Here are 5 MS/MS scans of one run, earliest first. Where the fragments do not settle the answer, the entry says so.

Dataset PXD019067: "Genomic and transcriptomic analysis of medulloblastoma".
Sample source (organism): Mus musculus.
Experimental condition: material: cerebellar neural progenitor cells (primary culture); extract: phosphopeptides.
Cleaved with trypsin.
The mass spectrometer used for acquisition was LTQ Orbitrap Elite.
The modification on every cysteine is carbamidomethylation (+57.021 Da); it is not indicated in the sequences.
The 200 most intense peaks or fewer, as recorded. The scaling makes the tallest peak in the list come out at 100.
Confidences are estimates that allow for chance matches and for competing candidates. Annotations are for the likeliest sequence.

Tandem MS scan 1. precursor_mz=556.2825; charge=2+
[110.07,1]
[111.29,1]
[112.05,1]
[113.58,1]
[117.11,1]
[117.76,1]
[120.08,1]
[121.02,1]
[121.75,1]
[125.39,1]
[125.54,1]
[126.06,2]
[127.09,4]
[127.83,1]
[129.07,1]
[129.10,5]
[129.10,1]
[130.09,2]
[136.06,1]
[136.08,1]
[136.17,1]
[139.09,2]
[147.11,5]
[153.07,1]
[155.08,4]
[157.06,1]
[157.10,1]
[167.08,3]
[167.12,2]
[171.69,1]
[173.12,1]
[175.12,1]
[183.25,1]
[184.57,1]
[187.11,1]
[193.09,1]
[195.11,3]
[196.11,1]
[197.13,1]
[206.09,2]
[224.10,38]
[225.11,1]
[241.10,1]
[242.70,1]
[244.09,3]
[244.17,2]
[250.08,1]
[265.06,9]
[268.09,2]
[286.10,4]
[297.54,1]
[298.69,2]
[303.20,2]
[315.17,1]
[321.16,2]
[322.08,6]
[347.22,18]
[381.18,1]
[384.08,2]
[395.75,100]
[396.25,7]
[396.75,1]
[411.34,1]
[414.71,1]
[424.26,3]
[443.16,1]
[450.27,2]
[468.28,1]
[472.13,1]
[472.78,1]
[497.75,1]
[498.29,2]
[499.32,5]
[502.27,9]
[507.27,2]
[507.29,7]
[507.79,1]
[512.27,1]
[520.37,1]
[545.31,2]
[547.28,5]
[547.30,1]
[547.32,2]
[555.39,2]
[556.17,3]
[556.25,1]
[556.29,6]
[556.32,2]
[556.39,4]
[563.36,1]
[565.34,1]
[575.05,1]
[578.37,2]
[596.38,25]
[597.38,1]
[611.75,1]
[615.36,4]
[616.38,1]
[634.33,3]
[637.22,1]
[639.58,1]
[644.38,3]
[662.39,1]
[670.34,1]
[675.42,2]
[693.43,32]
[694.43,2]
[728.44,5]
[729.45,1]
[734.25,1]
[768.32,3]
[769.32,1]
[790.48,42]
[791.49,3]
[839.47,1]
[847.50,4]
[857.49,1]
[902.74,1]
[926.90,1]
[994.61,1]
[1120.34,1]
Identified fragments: {"147.11": "y1 +K", "303.20": "y3 +GV", "499.32": "y5 +PV", "596.38": "y6 +P", "298.69": "y6(2+)", "693.43": "y7 +P", "347.22": "y7(2+)", "790.48": "y8 +P", "395.75": "y8(2+)", "847.50": "y9 +G", "424.26": "y9(2+)", "472.78": "y10(2+) +P", "265.06": "b2 +S[+79.9663]P", "322.08": "b3 +G", "129.10": "y1-18", "130.09": "y1-17", "167.08": "b2-98", "224.10": "b3-98", "321.16": "b4-98", "507.29": "precursor-98(2+)", "547.28": "precursor-18(2+)", "127.09": "int(PG-28)", "155.08": "int(PG)", "157.10": "int(VG)", "167.12": "int(PP-28)", "195.11": "int(PP)", "197.13": "int(PV)", "450.27": "int(PPVGV)", "545.31": "int(PPPPVG)", "547.32": "int(PPPVGV)", "225.11": "b3-98 isotope", "396.25": "y8(2+) isotope", "396.75": "y8(2+) 2nd isotope", "507.79": "precursor-98(2+) isotope", "597.38": "y6 isotope", "694.43": "y7 isotope", "791.49": "y8 isotope"}
Top hit: S[+79.9663]PGPPPPVGVK
Confidence: 0.99
Calculated mass: 1110.5475 Da
Measured neutral mass: 1110.550 Da

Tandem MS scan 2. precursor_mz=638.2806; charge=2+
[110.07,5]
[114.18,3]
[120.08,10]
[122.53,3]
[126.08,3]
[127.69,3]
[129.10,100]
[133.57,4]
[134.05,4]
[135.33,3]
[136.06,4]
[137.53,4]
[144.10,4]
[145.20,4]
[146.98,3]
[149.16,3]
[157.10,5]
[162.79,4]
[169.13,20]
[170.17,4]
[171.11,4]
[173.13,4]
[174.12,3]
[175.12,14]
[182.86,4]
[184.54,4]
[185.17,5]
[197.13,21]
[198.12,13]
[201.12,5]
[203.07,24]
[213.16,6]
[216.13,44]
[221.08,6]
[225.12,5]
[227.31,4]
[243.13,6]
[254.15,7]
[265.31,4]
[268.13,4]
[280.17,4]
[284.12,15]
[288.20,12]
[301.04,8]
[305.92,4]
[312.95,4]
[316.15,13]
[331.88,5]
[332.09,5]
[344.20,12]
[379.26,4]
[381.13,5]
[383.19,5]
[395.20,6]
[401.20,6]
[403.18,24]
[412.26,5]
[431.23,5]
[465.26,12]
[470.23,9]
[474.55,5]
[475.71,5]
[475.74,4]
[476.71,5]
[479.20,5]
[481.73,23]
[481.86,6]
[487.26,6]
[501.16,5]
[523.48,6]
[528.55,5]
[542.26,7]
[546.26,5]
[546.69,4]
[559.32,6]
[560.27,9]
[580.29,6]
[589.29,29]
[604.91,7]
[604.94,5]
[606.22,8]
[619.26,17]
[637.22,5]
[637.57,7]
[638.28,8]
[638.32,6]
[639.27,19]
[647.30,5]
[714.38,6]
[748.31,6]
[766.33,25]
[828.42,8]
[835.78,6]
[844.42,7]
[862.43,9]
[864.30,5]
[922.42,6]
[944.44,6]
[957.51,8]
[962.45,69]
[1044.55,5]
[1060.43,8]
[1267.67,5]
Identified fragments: {"134.05": "y1 +D", "301.04": "y2 +S[+79.9663]", "501.16": "y4 +SL", "864.30": "y7 +FSE", "1060.43": "y9 +PV", "216.13": "b2 +SK", "412.26": "b4 +PV", "559.32": "b5 +F", "280.17": "b5(2+)", "862.43": "b8 +SES", "203.07": "y2-98", "316.15": "y3-98", "403.18": "y4-98", "619.26": "y6-98", "766.33": "y7-98", "962.45": "y9-98", "198.12": "b2-18", "844.42": "b8-18", "957.51": "b9-18", "1044.55": "b10-98", "589.29": "precursor-98(2+)", "638.28": "precursor(2+)", "344.20": "int(PVF)", "431.23": "int(PVFS)", "560.27": "int(PVFSE)", "647.30": "int(PVFSES)", "120.08": "Imm-F"}
Top hit: SKPVFSESLS[+79.9663]D
Confidence: 0.98
Calculated mass: 1274.5432 Da
Measured neutral mass: 1274.547 Da

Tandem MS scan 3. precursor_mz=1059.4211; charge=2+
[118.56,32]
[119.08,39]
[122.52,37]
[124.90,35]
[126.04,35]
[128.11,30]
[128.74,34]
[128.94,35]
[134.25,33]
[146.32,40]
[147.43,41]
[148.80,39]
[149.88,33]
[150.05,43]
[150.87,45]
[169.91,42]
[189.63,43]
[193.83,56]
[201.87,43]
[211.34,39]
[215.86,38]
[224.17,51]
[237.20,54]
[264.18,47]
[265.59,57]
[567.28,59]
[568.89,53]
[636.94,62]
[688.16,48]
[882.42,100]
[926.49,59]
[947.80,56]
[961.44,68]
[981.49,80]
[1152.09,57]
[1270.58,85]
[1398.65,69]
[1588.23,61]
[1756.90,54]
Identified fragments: {"567.28": "y4", "882.42": "y7 +SLD", "981.49": "y8 +V", "1270.58": "y11 +SSD", "1398.65": "y13 +GA"}
Top hit: T[+79.9663]GS[+79.9663]NISGASSDVSLDEQYK
Confidence: 0.55
Also possible: TGS[+79.9663]NIS[+79.9663]GASSDVSLDEQYK (0.20); T[+79.9663]GSNIS[+79.9663]GASSDVSLDEQYK (0.15)
Too few site-determining ions to place the modification firmly.
Measured neutral mass: 2116.828 Da

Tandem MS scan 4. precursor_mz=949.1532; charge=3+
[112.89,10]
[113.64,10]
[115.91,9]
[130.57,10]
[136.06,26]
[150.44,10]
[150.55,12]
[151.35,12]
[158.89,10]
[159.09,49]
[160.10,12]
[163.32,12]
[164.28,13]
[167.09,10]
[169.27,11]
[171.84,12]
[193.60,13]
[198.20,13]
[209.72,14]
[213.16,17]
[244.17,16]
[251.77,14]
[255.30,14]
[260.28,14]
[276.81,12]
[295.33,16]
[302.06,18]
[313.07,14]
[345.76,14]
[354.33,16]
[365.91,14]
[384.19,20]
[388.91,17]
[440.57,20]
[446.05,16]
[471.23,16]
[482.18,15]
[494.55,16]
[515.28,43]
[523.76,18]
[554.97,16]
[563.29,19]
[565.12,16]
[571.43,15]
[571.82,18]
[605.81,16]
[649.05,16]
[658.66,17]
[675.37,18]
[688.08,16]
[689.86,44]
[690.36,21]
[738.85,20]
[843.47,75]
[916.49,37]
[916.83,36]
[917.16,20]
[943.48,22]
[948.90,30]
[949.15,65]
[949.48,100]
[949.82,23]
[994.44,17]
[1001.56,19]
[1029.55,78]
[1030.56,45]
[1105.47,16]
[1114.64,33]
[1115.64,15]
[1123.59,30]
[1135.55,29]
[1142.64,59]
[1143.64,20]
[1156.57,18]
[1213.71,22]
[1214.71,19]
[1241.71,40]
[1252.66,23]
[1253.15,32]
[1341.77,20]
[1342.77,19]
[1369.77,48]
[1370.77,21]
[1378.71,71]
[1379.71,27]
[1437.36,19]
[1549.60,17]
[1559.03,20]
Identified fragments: {"244.17": "y2 +PK", "994.44": "y9", "738.85": "y15(2+)", "843.47": "b7", "1029.55": "b8 +W", "515.28": "b8(2+)", "1142.64": "b9 +I", "571.82": "b9(2+)", "1241.71": "b10 +V", "1369.77": "b11 +Q", "1123.59": "y12-98", "605.81": "y13-98(2+)", "1378.71": "y15-98", "689.86": "y15-98(2+)", "1252.66": "b24-98(2+)", "1001.56": "a8", "1114.64": "a9", "1213.71": "a10", "1341.77": "a11", "916.49": "precursor-98(3+)", "943.48": "precursor-17(3+)", "949.15": "precursor(3+)", "213.16": "int(IV)", "384.19": "int(QPAS)", "159.09": "Imm-W", "160.10": "Imm-W isotope", "690.36": "y15-98(2+) isotope", "916.83": "precursor-98(3+) isotope", "917.16": "precursor-98(3+) 2nd isotope", "949.48": "precursor(3+) isotope", "949.82": "precursor(3+) 2nd isotope", "1030.56": "b8 isotope", "1115.64": "a9 isotope", "1143.64": "b9 isotope", "1214.71": "a10 isotope", "1253.15": "b24-98(2+) isotope", "1342.77": "a11 isotope", "1370.77": "b11 isotope", "1379.71": "y15-98 isotope"}
Top hit: LIRPEYAWIVQPASGAVSDRPGAS[+79.9663]PK
Confidence: 0.80
Also possible: LIRPEYAWIVQPASGAVS[+79.9663]DRPGASPK (0.10)
Too few site-determining ions to place the modification firmly.
Measured neutral mass: 2844.438 Da

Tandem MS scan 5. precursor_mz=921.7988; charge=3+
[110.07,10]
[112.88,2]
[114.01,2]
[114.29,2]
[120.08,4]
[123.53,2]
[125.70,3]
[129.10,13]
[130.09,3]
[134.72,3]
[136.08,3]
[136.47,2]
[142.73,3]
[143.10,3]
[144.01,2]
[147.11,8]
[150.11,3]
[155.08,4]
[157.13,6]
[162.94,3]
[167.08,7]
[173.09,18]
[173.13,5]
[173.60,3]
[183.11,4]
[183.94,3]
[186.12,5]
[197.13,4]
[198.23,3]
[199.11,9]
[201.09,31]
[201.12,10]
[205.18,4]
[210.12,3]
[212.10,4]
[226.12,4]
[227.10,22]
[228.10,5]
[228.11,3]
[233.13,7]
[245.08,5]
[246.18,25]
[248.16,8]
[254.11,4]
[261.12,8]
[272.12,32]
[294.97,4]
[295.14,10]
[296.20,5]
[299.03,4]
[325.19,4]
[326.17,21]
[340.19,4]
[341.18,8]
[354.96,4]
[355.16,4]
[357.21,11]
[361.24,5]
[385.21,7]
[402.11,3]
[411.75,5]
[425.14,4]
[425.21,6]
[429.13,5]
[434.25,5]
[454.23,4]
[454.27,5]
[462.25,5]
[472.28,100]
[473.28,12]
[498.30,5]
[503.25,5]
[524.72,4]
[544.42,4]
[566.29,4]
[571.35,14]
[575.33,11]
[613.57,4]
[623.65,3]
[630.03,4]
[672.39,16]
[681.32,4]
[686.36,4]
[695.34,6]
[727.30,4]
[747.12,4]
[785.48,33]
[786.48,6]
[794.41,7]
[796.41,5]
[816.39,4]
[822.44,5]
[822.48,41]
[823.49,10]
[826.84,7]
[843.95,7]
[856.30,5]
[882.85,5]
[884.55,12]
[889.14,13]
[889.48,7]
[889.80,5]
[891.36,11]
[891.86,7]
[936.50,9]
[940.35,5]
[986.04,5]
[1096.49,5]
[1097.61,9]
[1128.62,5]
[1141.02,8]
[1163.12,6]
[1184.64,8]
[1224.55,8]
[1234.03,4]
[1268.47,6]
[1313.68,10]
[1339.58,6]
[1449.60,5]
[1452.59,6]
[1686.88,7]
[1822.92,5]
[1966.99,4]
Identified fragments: {"147.11": "y1 +K", "248.16": "y2 +T", "361.24": "y3 +I", "498.30": "y4 +H", "822.48": "y7 +PNL", "411.75": "y7(2+)", "1097.61": "y9 +FQ", "1184.64": "y10 +S", "1313.68": "y11 +E", "1686.88": "y14 +PYL", "843.95": "y14(2+)", "936.50": "y16(2+) +GK", "986.04": "y17(2+) +V", "1163.12": "y20(2+) +PQE", "201.12": "b2 +LS", "129.10": "y1-18", "130.09": "y1-17", "183.11": "b2-18", "341.18": "b4-98", "566.29": "b6-98", "695.34": "b7-98", "794.41": "b8-98", "173.13": "a2", "889.14": "precursor-98(3+)", "325.19": "int(PNL)", "355.16": "int(PQE)", "454.23": "int(PQEV)", "462.25": "int(PNLH)", "503.25": "int(PYLE)", "575.33": "int(PNLHI)", "110.07": "Imm-H", "120.08": "Imm-F", "136.08": "Imm-Y", "823.49": "y7 isotope", "889.48": "precursor-98(3+) isotope", "889.80": "precursor-98(3+) 2nd isotope"}
Top hit: LSAS[+79.9663]PQEVGKPYLESFQPNLHITK
Confidence: 0.95
Calculated mass: 2762.3680 Da
Measured neutral mass: 2762.375 Da